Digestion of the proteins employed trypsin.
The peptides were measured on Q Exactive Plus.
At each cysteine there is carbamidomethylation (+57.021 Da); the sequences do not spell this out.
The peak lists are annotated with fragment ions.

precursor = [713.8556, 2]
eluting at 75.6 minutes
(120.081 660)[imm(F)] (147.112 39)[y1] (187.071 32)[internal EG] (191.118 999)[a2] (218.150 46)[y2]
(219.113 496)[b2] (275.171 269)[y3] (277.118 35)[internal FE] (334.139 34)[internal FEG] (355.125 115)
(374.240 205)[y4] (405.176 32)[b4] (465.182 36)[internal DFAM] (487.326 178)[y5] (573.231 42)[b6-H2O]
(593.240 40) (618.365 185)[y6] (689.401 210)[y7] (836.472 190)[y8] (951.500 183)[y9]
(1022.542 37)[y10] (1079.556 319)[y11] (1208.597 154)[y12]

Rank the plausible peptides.
AFEGADFAMLVGAK
Reliability: confident